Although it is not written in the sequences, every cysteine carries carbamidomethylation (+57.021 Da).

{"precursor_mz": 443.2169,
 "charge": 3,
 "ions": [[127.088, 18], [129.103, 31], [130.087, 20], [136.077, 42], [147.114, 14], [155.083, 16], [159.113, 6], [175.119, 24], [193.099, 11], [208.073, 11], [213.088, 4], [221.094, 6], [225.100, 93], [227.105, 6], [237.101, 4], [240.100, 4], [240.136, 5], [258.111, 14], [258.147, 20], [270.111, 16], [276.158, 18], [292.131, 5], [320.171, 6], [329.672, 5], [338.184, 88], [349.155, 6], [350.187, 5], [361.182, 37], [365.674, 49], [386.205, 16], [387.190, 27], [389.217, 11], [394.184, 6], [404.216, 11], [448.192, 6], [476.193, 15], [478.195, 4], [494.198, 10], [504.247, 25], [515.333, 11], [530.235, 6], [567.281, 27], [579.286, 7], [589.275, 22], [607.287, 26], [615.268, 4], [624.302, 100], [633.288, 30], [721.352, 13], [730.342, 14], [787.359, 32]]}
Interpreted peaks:
147.11 y(1) +K
276.16 y(2) +E
404.22 y(3) +Q
567.28 y(4) +Y
624.30 y(5) +G
721.35 y(6) +P
361.18 y(6) 2+
225.10 b(2) +SH
338.18 b(3) +I
607.29 b(6) +PDG
129.10 y(1)-H2O
130.09 y(1)-NH3
258.15 y(2)-H2O
386.21 y(3)-H2O
387.19 y(3)-NH3
320.17 b(3)-H2O
589.28 b(6)-H2O
127.09 int. GP-CO
155.08 int. GP
193.10 int. GY-CO
213.09 int. PD
221.09 int. GY
240.10 int. QE-H2O
258.11 int. QE
270.11 int. PDG
292.13 int. YQ
349.16 int. GYQ
478.20 int. GYQE
136.08 Imm-Y
Peptide candidates: {"SHIPDGPGYQEK": "99%"}
Modifications: none; Molecular formula: C58H86N16O20; Monoisotopic mass: 1326.6204 Da; Matched intensity: 71%; Observed mass: 1326.629 Da; Stretches of unproven order: S1-H2, P4-G6

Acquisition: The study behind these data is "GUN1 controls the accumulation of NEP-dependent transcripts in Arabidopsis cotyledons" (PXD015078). Origin (species): Arabidopsis thaliana. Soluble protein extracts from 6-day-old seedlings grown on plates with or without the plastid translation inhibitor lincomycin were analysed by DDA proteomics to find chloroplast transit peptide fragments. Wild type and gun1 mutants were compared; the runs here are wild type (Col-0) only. Recorded for this sample: strain: Col-0; genotype: wild type; material: seedlings (cotyledons); treatment: lincomycin; time: 6 days after sowing; extract: soluble protein fraction. Proteolysis: trypsin. Spectra were acquired on Q Exactive.